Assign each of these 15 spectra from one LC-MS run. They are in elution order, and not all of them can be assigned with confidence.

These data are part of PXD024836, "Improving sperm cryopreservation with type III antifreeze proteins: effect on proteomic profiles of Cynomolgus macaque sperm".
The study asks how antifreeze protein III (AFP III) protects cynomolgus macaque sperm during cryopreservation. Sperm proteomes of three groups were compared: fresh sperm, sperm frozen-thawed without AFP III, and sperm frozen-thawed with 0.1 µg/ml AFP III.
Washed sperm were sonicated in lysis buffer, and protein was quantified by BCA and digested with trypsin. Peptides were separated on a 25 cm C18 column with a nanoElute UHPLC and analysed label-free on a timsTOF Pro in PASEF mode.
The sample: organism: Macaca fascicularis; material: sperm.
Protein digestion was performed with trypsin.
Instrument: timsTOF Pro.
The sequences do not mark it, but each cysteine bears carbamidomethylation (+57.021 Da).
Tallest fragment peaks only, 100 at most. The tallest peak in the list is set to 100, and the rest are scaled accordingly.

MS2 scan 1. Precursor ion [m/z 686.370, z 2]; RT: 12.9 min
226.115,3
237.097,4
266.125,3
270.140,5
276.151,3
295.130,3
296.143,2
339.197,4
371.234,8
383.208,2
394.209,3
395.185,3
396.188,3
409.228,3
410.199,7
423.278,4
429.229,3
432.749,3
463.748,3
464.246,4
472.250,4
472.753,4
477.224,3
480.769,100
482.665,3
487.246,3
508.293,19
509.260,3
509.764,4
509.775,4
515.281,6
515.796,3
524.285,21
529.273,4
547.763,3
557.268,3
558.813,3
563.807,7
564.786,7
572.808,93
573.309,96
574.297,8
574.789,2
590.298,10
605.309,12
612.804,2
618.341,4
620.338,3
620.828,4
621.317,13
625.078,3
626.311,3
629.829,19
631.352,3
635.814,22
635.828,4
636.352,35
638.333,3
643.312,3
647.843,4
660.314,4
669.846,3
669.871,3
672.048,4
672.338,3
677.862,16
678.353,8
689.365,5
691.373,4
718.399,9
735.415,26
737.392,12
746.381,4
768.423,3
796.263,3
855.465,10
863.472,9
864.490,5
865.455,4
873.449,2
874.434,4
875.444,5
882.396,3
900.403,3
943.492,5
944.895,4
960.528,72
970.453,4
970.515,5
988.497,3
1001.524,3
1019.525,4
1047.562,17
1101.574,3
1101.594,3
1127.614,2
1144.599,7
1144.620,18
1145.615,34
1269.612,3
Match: no reliable match
Observed mass: 1370.725 Da

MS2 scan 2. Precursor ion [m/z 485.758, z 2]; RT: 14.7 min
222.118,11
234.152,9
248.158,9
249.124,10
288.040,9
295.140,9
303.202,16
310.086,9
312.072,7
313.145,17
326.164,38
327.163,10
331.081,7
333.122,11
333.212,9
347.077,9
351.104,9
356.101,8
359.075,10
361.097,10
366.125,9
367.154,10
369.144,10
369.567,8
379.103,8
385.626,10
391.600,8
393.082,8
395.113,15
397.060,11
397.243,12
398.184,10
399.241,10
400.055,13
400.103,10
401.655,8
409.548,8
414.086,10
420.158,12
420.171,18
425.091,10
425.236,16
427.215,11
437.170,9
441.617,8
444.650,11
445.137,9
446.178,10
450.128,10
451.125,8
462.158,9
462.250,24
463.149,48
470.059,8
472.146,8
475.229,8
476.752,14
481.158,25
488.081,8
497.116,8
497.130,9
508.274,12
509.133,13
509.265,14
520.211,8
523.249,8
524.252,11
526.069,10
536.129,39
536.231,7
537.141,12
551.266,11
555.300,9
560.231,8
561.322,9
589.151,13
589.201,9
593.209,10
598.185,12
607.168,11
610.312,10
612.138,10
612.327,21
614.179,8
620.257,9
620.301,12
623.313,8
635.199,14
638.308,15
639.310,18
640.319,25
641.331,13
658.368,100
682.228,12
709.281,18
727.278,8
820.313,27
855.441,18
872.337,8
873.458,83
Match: PGGTPVEVSK
Probability: 99%
Could also be: none
Share of listed intensity explained: 26% | Bond coverage: 5 of 9 | Observed mass: 969.501 Da
Fragment ions: y3 = 333.212 | y4 = 462.250 | y5 = 561.322 | y6 = 658.368 | y9 = 873.458 | b4 = 313.145 | b6 = 509.265 | b7 = 638.308 | y9-H2O = 855.441 | b4-H2O = 295.140 | b7-H2O = 620.301 | a7 = 610.312 | precursor-H2O(2+) = 476.752 | internal PVEV = 425.236 | internal TPVE = 427.215

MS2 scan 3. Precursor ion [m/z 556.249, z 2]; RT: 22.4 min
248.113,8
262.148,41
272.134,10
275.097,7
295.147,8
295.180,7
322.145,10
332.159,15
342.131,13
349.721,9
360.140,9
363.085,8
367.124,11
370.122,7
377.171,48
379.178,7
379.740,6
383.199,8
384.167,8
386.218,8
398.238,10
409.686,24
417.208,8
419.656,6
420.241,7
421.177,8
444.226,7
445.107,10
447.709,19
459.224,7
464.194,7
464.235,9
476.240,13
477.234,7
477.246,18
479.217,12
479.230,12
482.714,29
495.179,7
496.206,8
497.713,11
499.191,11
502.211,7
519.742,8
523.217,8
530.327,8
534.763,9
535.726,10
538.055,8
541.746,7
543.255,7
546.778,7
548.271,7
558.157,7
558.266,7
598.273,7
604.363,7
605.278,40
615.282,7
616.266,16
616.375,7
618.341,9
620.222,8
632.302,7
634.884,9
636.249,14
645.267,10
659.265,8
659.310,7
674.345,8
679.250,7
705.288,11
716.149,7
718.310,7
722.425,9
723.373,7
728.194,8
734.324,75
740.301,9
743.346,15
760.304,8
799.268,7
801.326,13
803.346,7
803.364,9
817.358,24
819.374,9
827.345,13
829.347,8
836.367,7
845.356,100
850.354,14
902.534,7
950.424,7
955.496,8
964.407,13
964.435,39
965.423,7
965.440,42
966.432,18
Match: FFT[Dehydrated]EEVDSR
Probability: 90%
Could also be: none
Share of listed intensity explained: 31% | Bond coverage: 7 of 8 | Observed mass: 1110.483 Da
Fragment ions: y2 = 262.148 | y3 = 377.171 | y4 = 476.240 | y5 = 605.278 | y6 = 734.324 | y7 = 817.358 | y8 = 964.435 | y8(2+) = 482.714 | b2 = 295.147 | b5 = 636.249 | b7 = 850.354 | y4-NH3 = 459.224 | y8 iso1 = 965.440

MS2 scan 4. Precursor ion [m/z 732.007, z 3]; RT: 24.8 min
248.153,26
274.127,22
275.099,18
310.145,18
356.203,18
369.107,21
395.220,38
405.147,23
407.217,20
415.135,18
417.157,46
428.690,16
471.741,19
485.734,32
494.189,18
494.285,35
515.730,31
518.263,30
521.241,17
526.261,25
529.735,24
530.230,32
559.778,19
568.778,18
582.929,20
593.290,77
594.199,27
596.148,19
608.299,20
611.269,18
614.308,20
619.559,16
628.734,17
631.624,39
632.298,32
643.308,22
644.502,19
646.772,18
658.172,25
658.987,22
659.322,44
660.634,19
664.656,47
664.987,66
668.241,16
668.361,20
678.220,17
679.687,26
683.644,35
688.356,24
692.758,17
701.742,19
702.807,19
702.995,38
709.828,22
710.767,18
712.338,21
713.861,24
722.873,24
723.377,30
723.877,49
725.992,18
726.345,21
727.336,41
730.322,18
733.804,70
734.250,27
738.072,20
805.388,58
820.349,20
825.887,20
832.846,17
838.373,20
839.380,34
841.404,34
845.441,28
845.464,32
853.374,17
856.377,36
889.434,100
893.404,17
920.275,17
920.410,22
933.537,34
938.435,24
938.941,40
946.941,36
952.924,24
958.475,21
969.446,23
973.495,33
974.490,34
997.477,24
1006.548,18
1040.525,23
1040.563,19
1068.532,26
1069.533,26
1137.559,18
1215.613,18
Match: SDVDPAHAQHYQDVLYHAK
Probability: 80%
Could also be: none
Observed mass: 2192.999 Da
Fragment ions: y4 = 518.263 | y7 = 845.441 | y8 = 973.495 | y9(2+) = 568.778 | y13(2+) = 805.388 | y15(2+) = 889.434 | y16(2+) = 946.941 | y17(3+) = 664.656 | y18(3+) = 702.995 | b4 = 417.157 | b10(2+) = 529.735 | b11(2+) = 611.269 | b16(2+) = 920.410 | y9-H2O(2+) = 559.778 | y16-NH3(2+) = 938.435 | precursor-H2O(3+) = 725.992 | precursor-NH3(3+) = 726.345 | y17(3+) iso1 = 664.987 | y16-NH3(2+) iso1 = 938.941 | y8 iso1 = 974.490

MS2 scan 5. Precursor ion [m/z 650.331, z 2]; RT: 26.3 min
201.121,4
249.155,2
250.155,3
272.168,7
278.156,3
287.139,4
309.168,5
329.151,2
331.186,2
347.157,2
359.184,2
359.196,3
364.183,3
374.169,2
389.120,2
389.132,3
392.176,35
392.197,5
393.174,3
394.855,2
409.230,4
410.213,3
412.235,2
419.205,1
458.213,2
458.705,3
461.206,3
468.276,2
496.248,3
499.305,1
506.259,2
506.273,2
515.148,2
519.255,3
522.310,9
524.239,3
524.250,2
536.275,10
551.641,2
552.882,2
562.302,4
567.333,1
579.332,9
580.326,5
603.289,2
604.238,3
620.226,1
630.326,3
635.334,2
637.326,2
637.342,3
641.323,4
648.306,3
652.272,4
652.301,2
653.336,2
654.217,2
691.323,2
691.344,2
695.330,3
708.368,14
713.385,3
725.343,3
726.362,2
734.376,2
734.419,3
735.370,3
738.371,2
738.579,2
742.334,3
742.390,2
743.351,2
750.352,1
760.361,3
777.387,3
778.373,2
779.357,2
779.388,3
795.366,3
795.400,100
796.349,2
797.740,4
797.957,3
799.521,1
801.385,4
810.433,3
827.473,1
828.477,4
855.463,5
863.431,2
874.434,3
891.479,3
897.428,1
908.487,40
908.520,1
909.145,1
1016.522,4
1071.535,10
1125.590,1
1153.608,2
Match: DLYISEGLHPR
Probability: 99%
Could also be: none
Share of listed intensity explained: 57% | Bond coverage: 8 of 10 | Observed mass: 1298.647 Da
Fragment ions: y2 = 272.168 | y3 = 409.230 | y4 = 522.310 | y5 = 579.332 | y6 = 708.368 | y7 = 795.400 | y8 = 908.487 | y9 = 1071.535 | y9(2+) = 536.275 | b3 = 392.176 | y3-NH3 = 392.197 | y5-NH3 = 562.302 | y6-NH3 = 691.344 | y7-H2O = 777.387 | y7-NH3 = 778.373 | b3-H2O = 374.169 | a2 = 201.121 | a3 = 364.183 | precursor-H2O(2+) = 641.323

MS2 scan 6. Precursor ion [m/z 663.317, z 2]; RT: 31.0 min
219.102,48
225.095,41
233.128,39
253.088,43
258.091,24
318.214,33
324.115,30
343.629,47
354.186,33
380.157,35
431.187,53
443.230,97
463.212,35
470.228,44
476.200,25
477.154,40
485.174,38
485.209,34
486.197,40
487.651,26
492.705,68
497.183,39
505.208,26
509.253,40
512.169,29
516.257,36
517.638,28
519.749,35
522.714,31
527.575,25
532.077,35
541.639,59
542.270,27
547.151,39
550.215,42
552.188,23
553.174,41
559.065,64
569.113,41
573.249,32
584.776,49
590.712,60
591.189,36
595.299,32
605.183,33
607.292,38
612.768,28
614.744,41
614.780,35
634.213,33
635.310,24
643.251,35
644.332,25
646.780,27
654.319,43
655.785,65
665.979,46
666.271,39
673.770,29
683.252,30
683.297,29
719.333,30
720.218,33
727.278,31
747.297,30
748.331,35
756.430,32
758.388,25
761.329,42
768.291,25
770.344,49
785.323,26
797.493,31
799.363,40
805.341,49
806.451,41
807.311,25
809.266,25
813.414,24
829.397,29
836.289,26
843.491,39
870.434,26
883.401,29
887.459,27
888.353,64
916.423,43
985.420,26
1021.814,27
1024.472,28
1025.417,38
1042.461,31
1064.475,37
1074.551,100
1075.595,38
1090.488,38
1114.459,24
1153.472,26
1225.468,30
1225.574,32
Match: N[Deamidated]HWMLVTGNPR
Probability: 30%
Could also be: none
Observed mass: 1324.619 Da
Fragment ions: y4 = 443.230 | y7 = 756.430 | y8 = 887.459 | b2 = 253.088 | b5 = 683.297 | b7 = 883.401 | y8-NH3 = 870.434 | b4-H2O = 552.188 | b4-NH3 = 553.174 | b5-NH3 = 666.271 | a2 = 225.095 | precursor-H2O(2+) = 654.319

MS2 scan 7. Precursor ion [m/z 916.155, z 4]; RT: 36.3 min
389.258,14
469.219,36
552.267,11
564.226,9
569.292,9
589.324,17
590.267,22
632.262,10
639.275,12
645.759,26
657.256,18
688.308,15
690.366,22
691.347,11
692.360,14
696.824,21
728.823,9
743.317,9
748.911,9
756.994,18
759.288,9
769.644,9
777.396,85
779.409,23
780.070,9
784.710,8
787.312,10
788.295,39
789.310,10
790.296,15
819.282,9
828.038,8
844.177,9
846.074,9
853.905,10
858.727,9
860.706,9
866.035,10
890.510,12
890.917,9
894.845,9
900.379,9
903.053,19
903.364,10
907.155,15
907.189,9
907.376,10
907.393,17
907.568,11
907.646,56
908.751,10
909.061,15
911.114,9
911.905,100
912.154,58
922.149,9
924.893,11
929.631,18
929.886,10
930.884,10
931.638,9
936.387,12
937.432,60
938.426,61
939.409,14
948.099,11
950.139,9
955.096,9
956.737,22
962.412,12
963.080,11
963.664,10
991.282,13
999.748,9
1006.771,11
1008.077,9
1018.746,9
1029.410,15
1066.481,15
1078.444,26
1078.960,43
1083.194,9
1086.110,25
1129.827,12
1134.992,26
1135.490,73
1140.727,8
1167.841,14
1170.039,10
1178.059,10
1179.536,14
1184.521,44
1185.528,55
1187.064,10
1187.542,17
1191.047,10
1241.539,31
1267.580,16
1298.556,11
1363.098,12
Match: CIHSGAM[Dioxidation]PQNYQDSLGHEVIVNNQCSTNSLQK
Probability: 35%
Could also be: none
Observed mass: 3660.591 Da
Fragment ions: y5 = 589.324 | y6 = 690.366 | y7 = 777.396 | y8 = 937.432 | y8(2+) = 469.219 | y10 = 1179.536 | y10(2+) = 590.267 | y12(2+) = 696.824 | y22(2+) = 1267.580 | y31(3+) = 1167.841 | b7 = 789.310 | b18(2+) = 1029.410 | b19(2+) = 1078.960 | b20(2+) = 1135.490 | b24(2+) = 1363.098 | b24(3+) = 909.061 | b25(3+) = 962.412 | b30(3+) = 1129.827 | y12-NH3(2+) = 688.308 | b13-NH3(2+) = 759.288 | precursor-NH3(4+) = 911.905 | precursor-NH3(4+) iso1 = 912.154

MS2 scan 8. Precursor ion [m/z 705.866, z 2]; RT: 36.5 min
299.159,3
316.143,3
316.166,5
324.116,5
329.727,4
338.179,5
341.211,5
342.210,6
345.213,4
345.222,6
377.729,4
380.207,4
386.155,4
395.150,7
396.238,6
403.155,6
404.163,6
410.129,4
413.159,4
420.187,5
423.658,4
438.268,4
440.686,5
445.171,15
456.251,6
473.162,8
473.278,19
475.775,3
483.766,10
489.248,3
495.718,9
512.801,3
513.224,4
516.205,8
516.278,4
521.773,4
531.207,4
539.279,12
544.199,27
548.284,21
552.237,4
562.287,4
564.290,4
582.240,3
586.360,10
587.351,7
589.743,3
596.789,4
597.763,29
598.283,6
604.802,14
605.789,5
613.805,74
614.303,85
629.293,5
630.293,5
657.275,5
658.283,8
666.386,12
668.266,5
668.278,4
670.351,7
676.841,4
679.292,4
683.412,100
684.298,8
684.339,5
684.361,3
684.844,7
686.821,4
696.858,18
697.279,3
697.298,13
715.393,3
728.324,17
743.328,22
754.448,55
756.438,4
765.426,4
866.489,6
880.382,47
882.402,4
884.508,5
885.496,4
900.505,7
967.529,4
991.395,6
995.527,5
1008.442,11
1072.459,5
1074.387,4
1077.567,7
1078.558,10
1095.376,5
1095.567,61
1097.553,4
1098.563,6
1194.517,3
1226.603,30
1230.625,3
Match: ALMET[Dehydrated]EAPLQVAR
Probability: 50%
Could also be: ALMETE[Dehydrated]APLQVAR [30%]; ALME[Dehydrated]TEAPLQVAR [10%]
The doubt is over which residue is modified.
Observed mass: 1409.717 Da
Fragment ions for the first candidate: y3 = 345.222 | y4 = 473.278 | y5 = 586.360 | y6 = 683.412 | y6(2+) = 342.210 | y7 = 754.448 | y7(2+) = 377.729 | y9(2+) = 483.766 | y10 = 1095.567 | y10(2+) = 548.284 | y11 = 1226.603 | y11(2+) = 613.805 | y12(2+) = 670.351 | b3 = 316.166 | b7 = 728.324 | y4-NH3 = 456.251 | y6-NH3 = 666.386 | y10-H2O = 1077.567 | y10-H2O(2+) = 539.279 | y11-H2O(2+) = 604.802 | precursor-H2O(2+) = 696.858 | internal PLQV = 438.268 | internal MET[Dehydrated]E = 473.162 | y11(2+) iso1 = 614.303

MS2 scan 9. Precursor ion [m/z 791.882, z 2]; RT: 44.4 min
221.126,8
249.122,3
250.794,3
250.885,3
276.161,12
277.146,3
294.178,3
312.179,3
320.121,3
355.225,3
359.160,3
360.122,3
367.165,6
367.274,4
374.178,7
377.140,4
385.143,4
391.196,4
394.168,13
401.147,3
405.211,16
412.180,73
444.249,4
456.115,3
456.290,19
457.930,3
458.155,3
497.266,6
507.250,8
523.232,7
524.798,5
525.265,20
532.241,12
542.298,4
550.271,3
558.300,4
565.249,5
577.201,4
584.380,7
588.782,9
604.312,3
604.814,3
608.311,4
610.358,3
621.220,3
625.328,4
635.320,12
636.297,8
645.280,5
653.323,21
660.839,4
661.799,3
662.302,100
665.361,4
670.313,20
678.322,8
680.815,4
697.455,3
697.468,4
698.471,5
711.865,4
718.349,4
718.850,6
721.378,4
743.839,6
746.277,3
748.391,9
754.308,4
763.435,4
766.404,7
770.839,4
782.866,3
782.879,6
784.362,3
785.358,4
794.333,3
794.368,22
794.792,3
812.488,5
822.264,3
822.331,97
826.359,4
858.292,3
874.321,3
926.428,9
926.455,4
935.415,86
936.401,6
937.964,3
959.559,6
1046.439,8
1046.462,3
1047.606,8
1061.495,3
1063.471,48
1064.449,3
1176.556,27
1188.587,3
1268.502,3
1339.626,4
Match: FNDCSFDLKPLAR
Probability: 75%
Could also be: none
Observed mass: 1581.749 Da
Fragment ions: y4 = 456.290 | y5 = 584.380 | y6 = 697.468 | y7 = 812.488 | y8 = 959.559 | y12(2+) = 718.349 | b3 = 377.140 | y10-H2O = 1188.587 | b3-NH3 = 360.122 | precursor-H2O(2+) = 782.879 | y12(2+) iso1 = 718.850

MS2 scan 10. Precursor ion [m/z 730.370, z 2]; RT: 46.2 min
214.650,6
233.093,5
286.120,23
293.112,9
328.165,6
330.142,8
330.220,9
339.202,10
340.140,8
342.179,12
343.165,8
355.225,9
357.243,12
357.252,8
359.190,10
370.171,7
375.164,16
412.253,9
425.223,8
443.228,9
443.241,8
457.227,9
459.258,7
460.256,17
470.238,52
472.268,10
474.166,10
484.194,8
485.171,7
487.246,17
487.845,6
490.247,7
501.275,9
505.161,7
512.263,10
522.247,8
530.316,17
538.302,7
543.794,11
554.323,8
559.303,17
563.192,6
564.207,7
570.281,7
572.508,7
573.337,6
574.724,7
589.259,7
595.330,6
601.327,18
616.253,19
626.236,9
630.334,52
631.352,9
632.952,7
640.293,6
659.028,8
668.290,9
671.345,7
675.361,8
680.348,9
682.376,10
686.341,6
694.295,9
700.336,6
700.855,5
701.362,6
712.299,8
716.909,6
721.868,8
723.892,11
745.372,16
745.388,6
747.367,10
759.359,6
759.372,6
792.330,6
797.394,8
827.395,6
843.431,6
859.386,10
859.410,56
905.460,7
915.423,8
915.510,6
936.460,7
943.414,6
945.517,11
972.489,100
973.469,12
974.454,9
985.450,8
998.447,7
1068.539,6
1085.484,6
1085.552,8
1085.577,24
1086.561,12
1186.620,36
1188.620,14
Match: AAMTLLNDASDLPK
Probability: 99%
Could also be: none
Share of listed intensity explained: 38% | Bond coverage: 9 of 13 | Observed mass: 1458.725 Da
Fragment ions: y3 = 357.252 | y4 = 472.268 | y5 = 559.303 | y6 = 630.334 | y7 = 745.372 | y8 = 859.410 | y9 = 972.489 | y10 = 1085.577 | y11 = 1186.620 | b4 = 375.164 | b6 = 601.327 | y10-NH3 = 1068.539 | y13-NH3(2+) = 686.341 | b5-H2O = 470.238 | b11-H2O = 1085.484 | a6 = 573.337 | precursor-NH3(2+) = 721.868 | internal MTLL = 459.258

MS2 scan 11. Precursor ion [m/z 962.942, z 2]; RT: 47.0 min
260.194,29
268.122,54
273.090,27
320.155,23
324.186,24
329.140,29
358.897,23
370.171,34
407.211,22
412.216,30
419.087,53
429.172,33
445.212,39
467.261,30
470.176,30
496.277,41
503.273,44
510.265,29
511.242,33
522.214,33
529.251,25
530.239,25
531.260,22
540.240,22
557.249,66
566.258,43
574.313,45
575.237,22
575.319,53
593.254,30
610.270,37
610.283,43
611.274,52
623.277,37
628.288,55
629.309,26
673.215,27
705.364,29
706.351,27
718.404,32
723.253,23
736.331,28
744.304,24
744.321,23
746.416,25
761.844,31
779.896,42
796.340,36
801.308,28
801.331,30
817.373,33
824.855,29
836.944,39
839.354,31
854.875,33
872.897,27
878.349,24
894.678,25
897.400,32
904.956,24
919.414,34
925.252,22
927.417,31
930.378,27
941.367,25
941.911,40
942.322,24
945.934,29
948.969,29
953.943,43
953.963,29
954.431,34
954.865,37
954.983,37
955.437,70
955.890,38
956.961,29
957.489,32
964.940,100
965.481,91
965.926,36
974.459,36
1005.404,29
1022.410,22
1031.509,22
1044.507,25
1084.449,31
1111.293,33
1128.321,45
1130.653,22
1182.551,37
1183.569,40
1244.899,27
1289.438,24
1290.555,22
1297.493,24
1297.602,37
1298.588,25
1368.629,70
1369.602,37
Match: GPSDSIANN[Deamidated]YSLMAQDLK
Probability: 35%
Could also be: GPSDSIAN[Deamidated]NYSLMAQDLK [35%]
The doubt is over which residue is modified.
Observed mass: 1923.869 Da
Fragment ions for the first candidate: y2 = 260.194 | y4 = 503.273 | y5 = 574.313 | y6 = 705.364 | y10 = 1183.569 | y11 = 1297.602 | y12 = 1368.629 | b6 = 557.249 | b7 = 628.288 | b7-H2O = 610.283 | b9-H2O = 839.354 | precursor-H2O(2+) = 953.943 | precursor-NH3(2+) = 954.431

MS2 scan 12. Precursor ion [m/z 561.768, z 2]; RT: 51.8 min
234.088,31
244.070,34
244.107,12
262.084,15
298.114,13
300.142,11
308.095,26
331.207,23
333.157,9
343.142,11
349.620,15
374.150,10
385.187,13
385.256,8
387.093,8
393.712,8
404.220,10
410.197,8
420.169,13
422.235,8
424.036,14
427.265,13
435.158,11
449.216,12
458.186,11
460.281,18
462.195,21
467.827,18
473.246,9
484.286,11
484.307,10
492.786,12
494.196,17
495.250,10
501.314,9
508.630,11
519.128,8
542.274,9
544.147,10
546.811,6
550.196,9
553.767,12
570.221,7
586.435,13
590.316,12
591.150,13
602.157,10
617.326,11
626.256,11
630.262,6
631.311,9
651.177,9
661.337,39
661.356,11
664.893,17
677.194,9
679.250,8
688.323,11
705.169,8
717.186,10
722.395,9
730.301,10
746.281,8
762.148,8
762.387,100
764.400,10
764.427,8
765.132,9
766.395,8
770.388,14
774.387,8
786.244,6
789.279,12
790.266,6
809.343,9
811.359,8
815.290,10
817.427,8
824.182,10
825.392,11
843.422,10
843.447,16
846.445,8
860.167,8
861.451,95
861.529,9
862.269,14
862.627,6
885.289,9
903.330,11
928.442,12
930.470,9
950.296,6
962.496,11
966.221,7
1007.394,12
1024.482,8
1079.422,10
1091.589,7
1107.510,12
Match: CTVTCGIGVR
Probability: 99%
Could also be: none
Share of listed intensity explained: 35% | Bond coverage: 7 of 9 | Observed mass: 1121.521 Da
Fragment ions: y3 = 331.207 | y5 = 501.314 | y6 = 661.337 | y7 = 762.387 | y8 = 861.451 | y9 = 962.496 | b2 = 262.084 | b4 = 462.195 | b6 = 679.250 | y4-NH3 = 427.265 | y5-NH3 = 484.286 | y8-H2O = 843.447 | y8-H2O(2+) = 422.235 | y9-NH3(2+) = 473.246 | b2-H2O = 244.070 | b3-H2O = 343.142 | a2 = 234.088 | a3 = 333.157

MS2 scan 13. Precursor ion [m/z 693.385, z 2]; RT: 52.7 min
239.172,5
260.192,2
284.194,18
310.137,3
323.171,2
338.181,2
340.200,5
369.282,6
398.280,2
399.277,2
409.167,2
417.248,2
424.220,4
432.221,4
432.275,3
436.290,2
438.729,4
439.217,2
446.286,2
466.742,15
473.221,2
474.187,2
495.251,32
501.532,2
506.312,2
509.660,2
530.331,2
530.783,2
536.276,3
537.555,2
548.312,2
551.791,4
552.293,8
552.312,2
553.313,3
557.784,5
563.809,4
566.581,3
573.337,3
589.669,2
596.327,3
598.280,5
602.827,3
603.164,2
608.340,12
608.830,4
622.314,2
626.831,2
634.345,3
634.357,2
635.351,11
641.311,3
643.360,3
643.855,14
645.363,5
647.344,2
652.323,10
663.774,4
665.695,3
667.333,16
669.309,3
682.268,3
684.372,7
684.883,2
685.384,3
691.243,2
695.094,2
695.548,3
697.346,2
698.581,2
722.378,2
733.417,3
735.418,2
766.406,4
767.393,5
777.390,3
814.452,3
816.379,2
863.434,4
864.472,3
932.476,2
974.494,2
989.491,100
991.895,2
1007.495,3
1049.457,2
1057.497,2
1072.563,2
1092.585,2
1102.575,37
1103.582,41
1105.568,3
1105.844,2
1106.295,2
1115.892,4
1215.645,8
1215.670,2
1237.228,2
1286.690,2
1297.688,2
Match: VALIGS[Dehydrated]PVDLTYR
Probability: 85%
Could also be: none
Share of listed intensity explained: 58% | Bond coverage: 9 of 12 | Observed mass: 1384.755 Da
Fragment ions: y2 = 338.181 | y4 = 552.312 | y5 = 667.333 | y6 = 766.406 | y8 = 932.476 | y8(2+) = 466.742 | y9 = 989.491 | y9(2+) = 495.251 | y10 = 1102.575 | y10(2+) = 551.791 | y11 = 1215.670 | y11(2+) = 608.340 | y12 = 1286.690 | y12(2+) = 643.855 | b3 = 284.194 | y12-NH3(2+) = 635.351 | b5-H2O = 436.290 | precursor-H2O(2+) = 684.372 | precursor-NH3(2+) = 684.883 | internal GS[Dehydrated]PV = 323.171 | precursor-NH3(2+) iso1 = 685.384 | y10 iso1 = 1103.582

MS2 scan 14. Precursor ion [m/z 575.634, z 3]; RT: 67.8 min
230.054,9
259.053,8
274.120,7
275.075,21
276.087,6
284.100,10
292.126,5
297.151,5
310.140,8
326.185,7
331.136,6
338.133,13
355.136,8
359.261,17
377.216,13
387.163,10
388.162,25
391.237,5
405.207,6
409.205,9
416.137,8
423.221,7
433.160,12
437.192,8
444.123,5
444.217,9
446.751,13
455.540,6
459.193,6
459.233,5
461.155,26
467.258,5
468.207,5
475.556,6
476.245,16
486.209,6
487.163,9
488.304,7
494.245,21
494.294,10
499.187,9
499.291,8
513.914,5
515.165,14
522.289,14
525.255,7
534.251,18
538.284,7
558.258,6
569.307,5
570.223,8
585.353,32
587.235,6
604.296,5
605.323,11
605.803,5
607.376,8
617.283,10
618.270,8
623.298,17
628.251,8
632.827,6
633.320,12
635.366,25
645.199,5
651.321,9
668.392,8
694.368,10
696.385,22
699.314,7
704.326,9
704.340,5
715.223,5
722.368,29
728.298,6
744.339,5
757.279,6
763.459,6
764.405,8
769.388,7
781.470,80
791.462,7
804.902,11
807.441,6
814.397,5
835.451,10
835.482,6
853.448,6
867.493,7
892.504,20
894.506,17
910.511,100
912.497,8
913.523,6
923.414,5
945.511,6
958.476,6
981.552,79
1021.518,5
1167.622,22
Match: VALCNWAELT[Dehydrated]PEVLK
Probability: 90%
Could also be: none
Share of listed intensity explained: 43% | Bond coverage: 9 of 14 | Observed mass: 1723.880 Da
Fragment ions: y3 = 359.261 | y4 = 488.304 | y5 = 585.353 | y6 = 668.392 | y7 = 781.470 | y7(2+) = 391.237 | y8 = 910.511 | y9 = 981.552 | y10 = 1167.622 | b4 = 444.217 | b5 = 558.258 | b6 = 744.339 | y6-NH3(2+) = 326.185 | y7-H2O = 763.459 | y8-H2O = 892.504 | y8-H2O(2+) = 446.751 | y11-NH3(2+) = 632.827 | y13-NH3(2+) = 769.388 | y14-NH3(2+) = 804.902 | internal WAE = 387.163 | internal LCN = 388.162 | internal T[Dehydrated]PEV = 409.205 | internal ELT[Dehydrated]P = 423.221 | internal ALCN = 459.193 | internal CNW = 461.155

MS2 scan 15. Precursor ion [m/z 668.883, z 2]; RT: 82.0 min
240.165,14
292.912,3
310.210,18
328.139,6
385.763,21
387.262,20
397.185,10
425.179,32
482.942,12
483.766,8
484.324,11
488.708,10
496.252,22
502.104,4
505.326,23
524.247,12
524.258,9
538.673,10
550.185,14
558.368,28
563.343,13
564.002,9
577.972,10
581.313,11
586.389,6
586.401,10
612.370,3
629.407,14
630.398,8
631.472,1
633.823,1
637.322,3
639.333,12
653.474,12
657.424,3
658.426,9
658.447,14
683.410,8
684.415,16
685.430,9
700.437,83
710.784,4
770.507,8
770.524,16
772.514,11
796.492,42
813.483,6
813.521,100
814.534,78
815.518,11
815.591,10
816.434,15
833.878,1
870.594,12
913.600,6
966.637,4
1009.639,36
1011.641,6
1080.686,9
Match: unidentified
Observed mass: 1335.751 Da